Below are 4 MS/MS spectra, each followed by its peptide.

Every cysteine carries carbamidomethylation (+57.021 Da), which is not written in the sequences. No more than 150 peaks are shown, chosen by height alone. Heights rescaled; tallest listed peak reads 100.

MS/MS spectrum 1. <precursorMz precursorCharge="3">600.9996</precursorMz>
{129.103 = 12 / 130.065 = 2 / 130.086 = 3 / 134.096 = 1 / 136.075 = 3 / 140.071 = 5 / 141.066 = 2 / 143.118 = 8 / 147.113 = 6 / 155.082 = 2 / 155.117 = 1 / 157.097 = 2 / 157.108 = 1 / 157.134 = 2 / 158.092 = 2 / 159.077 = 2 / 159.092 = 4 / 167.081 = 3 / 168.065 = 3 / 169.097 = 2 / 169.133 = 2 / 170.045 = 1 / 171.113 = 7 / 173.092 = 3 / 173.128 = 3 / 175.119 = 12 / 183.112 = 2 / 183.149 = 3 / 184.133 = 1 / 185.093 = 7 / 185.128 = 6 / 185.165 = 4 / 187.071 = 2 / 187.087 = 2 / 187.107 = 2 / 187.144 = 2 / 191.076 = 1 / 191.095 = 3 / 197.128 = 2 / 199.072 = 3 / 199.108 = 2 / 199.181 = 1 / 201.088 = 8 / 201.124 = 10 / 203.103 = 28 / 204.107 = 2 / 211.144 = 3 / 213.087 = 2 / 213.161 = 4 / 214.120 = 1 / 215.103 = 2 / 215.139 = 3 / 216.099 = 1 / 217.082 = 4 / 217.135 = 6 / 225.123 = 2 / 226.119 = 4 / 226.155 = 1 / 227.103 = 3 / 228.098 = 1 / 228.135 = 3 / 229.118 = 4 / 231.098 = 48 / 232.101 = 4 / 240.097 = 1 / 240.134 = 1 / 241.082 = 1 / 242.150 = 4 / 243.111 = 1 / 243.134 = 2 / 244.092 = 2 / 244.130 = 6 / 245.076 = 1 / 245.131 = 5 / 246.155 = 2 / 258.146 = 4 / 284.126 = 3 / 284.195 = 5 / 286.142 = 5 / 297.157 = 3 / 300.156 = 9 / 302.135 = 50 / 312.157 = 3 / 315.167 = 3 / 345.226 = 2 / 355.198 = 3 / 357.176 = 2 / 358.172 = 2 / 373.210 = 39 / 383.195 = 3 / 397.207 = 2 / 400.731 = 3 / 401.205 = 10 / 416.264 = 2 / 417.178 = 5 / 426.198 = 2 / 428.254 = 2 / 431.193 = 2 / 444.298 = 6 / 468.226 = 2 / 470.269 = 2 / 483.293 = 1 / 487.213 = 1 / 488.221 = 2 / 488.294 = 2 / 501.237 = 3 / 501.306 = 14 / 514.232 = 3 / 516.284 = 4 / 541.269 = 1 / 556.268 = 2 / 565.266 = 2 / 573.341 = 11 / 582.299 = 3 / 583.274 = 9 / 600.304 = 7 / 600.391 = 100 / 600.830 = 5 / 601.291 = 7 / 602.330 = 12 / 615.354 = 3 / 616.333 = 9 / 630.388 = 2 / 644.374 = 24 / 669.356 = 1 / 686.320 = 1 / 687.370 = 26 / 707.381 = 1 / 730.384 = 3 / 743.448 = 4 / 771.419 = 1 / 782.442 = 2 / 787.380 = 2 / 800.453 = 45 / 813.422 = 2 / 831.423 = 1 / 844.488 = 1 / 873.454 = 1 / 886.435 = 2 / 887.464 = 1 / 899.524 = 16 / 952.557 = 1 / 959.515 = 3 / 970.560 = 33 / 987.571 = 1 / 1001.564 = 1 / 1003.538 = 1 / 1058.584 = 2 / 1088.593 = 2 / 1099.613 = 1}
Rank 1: GGLPFTGIVDTVAEVVAR - 0.90
PTMs: none
Calculated mass: 1799.9781 Da
Precursor neutral mass: 1799.977 Da
Residues the ladder does not order: G1-L3, P4-I8
Labelled peaks: y(1) (175.119), y(2) (246.155), y(3) (345.226), y(4) (444.298), y(5) (573.341), y(6) (644.374), y(7) (743.448), y(8) (844.488), y(9) (959.515), y(10) (1058.584), b(3) (228.135), y(1)-H2O (157.108), y(1)-NH3 (158.092), y(14)-NH3²⁺ (730.384)

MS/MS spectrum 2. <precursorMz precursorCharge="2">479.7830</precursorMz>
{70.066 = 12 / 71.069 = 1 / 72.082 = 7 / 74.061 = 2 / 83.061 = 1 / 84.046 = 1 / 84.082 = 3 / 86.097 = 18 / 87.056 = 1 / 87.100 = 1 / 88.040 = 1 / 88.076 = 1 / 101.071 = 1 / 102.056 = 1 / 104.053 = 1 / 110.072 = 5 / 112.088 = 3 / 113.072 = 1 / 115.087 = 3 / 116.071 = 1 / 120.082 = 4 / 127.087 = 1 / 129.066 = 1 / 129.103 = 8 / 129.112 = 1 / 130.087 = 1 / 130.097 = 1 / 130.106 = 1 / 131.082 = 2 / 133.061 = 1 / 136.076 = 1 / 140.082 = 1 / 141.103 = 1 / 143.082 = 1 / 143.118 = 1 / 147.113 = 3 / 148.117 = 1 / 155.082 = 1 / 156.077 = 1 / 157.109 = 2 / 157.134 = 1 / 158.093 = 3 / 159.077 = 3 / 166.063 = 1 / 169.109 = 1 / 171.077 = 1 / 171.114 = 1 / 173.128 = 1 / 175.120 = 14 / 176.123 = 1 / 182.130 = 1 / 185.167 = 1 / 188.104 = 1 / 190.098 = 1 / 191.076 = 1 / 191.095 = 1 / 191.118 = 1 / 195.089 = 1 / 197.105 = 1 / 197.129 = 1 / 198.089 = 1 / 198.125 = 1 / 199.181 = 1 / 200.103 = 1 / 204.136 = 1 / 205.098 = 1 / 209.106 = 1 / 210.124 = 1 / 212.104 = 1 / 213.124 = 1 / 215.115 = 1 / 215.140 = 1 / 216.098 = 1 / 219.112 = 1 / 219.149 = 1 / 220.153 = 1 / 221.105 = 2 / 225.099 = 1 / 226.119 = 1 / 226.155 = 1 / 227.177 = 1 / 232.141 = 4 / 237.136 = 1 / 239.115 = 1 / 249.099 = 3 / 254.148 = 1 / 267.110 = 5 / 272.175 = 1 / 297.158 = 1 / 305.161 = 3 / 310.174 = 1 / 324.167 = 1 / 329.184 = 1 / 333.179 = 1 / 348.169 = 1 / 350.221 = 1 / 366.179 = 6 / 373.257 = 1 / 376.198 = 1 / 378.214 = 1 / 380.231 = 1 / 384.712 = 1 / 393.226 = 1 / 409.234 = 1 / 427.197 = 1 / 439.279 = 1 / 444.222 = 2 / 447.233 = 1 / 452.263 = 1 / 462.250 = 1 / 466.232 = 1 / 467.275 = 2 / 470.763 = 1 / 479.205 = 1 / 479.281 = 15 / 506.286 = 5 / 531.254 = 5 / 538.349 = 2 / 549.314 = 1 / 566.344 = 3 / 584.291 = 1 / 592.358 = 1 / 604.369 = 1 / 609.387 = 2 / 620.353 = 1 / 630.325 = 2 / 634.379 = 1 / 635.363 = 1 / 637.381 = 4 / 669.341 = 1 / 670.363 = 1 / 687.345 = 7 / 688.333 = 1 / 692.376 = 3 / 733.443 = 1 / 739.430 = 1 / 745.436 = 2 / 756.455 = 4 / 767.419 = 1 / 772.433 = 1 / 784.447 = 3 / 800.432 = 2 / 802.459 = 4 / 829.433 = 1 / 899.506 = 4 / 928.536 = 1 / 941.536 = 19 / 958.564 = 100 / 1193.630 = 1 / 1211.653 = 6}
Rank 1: RGGPVVAFR - 0.99
PTMs: none
Calculated mass: 957.5508 Da
Precursor neutral mass: 957.551 Da
Residues the ladder does not order: G3-V5
Labelled peaks: y(1) (175.120), y(3) (393.226), y(7) (745.436), y(8) (802.459), b(5) (467.275), b(6) (566.344), b(7) (637.381), b(8) (784.447), y(1)-H2O (157.109), y(1)-NH3 (158.093), y(2)-NH3 (305.161), y(3)-NH3 (376.198), b(2)-NH3 (197.105), b(6)-NH3 (549.314), b(7)-NH3 (620.353), b(8)-NH3 (767.419), a(1) (129.112), a(5) (439.279), a(6) (538.349), a(7) (609.387), a(8) (756.455), parent (958.564), internal GGP (212.104), imm. P (70.066), imm. V (72.082), imm. R-NH3 (112.088), imm. F (120.082), imm. P 13C (71.069), y(1) 13C (176.123)

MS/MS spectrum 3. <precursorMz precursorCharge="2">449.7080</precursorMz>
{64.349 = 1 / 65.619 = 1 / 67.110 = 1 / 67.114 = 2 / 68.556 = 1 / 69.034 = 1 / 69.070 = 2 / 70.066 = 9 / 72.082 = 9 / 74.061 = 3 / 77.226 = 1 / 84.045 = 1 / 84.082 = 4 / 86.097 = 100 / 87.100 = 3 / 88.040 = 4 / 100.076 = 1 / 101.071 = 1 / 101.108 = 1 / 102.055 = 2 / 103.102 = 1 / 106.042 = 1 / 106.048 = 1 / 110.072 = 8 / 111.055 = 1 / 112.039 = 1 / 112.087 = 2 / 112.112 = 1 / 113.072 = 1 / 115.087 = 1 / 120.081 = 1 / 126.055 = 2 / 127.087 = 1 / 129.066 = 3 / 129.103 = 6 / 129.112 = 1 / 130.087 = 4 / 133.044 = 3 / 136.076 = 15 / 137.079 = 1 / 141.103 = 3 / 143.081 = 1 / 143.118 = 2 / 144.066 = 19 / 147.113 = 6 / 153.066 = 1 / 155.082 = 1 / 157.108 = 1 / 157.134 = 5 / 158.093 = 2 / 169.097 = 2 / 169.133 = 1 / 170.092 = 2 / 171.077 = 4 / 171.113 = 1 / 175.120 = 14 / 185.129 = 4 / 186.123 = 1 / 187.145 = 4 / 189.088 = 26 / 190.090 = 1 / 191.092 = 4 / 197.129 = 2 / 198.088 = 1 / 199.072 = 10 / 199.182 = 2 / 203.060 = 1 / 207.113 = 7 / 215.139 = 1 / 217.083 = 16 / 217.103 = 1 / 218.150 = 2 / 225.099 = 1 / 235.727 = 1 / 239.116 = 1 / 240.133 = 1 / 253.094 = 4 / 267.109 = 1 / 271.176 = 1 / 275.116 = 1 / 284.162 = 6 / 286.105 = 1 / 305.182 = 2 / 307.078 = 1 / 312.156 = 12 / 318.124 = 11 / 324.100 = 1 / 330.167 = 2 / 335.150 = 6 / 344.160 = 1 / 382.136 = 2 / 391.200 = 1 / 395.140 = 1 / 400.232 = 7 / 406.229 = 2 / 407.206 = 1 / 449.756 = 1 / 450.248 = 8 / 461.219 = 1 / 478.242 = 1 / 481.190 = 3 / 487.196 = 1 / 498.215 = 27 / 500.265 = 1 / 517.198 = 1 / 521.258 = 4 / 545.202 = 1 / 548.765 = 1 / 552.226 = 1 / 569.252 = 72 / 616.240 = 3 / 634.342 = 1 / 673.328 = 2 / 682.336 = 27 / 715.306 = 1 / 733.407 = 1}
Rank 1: DTIAYCR - 0.99
PTMs: only the fixed ones
Calculated mass: 897.4015 Da
Precursor neutral mass: 897.401 Da
Residues the ladder does not order: D1-T2
Labelled peaks: y(1) (175.120), y(2) (335.150), y(3) (498.215), y(4) (569.252), y(5) (682.336), b(2) (217.083), b(3) (330.167), y(1)-H2O (157.108), y(1)-NH3 (158.093), y(2)-NH3 (318.124), y(3)-NH3 (481.190), y(4)-NH3 (552.226), b(2)-H2O (199.072), b(3)-H2O (312.156), a(1) (88.040), a(2) (189.088), internal IA-CO (157.134), internal IA (185.129), internal TI-CO (187.145), internal TI-H2O (197.129), internal TI (215.139), internal YC (324.100), internal AYC (395.140), imm. T (74.061), imm. L/I (86.097), imm. R-NH3 (112.087), imm. C(cam) (133.044), imm. Y (136.076), imm. L/I 13C (87.100), imm. Y 13C (137.079), a(2) 13C (190.090)

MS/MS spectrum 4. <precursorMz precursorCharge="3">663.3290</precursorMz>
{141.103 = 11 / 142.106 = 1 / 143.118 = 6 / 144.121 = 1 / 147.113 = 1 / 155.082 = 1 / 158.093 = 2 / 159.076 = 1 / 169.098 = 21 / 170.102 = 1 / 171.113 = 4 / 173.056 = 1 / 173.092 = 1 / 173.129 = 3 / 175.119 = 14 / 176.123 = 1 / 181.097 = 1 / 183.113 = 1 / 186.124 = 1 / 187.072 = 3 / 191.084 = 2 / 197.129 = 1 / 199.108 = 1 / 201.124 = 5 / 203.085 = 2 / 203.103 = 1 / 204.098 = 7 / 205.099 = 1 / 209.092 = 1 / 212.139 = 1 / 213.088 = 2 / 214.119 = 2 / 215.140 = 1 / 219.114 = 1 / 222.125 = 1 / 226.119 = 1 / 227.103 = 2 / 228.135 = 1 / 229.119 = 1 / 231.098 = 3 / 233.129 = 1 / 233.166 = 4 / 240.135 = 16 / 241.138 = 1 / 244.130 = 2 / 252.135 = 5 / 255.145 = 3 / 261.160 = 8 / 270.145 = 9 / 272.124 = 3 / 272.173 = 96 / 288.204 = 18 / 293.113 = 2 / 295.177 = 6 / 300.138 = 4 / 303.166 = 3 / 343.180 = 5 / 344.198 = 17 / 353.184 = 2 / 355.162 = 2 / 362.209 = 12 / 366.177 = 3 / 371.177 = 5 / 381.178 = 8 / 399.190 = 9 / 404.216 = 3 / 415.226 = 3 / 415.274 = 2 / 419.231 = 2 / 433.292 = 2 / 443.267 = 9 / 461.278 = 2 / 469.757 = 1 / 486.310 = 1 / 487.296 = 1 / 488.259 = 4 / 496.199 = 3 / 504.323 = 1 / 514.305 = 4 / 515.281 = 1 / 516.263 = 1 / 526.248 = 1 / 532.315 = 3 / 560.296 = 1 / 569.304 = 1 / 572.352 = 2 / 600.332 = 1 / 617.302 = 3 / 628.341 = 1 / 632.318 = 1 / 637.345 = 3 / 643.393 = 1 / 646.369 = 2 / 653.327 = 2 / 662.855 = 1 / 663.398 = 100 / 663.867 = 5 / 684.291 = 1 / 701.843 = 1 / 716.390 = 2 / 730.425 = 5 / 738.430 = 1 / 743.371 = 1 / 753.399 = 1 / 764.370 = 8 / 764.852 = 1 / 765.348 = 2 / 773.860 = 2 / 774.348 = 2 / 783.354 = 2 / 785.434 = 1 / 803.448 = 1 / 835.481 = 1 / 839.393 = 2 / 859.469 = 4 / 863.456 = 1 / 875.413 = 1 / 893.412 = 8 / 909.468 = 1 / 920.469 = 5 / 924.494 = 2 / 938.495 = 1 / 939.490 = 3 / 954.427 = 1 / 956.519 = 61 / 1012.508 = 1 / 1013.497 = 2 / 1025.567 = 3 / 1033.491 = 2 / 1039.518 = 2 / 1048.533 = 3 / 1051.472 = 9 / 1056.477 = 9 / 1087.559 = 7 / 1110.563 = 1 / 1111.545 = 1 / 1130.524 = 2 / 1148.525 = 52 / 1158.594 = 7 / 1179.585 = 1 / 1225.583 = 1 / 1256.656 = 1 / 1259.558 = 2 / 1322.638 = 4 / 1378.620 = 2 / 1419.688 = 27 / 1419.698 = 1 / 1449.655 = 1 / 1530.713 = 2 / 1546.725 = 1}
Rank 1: AVPATEPPDADSTVHLDPR - 0.99
PTMs: none
Calculated mass: 1986.9647 Da
Precursor neutral mass: 1986.965 Da
Residues the ladder does not order: A1-V2, P3-E6, T13-V14, H15-D17
Labelled peaks: y(1) (175.119), y(2) (272.173), y(5) (637.345), y(7)²⁺ (419.231), y(8) (924.494), y(9) (1039.518), y(10) (1110.563), y(11) (1225.583), y(12) (1322.638), y(13) (1419.688), b(2) (171.113), y(1)-NH3 (158.093), y(2)-NH3 (255.145), y(13)-NH3²⁺ (701.843), y(14)-H2O (1530.713), a(2) (143.118), internal PAT-H2O (252.135), internal PAT (270.145), internal HLD (366.177), internal PPDA (381.178), internal PATE (399.190), a(2) 13C (144.121), y(1) 13C (176.123)

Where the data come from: The sample originates from Streptomyces rimosus subsp. rimosus. Digestion protease: trypsin. The measurements were made on Q Exactive HF. Processing: isotope clusters collapsed and converted to charge 1; other peaks left as measured.